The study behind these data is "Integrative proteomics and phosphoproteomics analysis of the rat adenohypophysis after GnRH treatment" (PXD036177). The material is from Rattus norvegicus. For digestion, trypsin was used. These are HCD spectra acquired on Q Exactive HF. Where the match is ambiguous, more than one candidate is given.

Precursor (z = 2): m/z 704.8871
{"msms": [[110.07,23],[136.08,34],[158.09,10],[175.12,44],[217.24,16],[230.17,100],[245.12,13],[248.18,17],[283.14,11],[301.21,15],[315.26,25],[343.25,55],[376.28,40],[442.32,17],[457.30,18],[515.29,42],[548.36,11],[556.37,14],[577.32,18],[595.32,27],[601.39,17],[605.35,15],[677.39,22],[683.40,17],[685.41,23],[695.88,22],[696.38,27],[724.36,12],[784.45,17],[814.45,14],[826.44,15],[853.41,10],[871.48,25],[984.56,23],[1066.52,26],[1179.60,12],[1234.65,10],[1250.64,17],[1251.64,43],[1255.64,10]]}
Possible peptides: {"[TMT6plex]-LNVEEGLYSR": "99%"}
PTMs: a TMT 6/10/11-plex tag on the N-terminus; Calculated mass: 1407.7561 Da; Cleavages seen: 8 of 9; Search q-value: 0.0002; Taxon: Rattus norvegicus; Order not fixed by the main ion series: Y8-S9
Peaks accounted for:
intact tag: 230.17
b1: 343.25
y1: 175.12
immonium Y: 136.08
y5: 595.32
parent-NH3++: 696.38
y9: 1066.52
a1: 315.26
b6: 871.48
b7: 984.56
b4: 685.41
parent-H2O++: 695.88
y5-H2O: 577.32
b2: 457.30
b5: 814.45
b3: 556.37
y2-NH3: 245.12
y6: 724.36
y7: 853.41
y1-NH3: 158.09
b9: 1234.65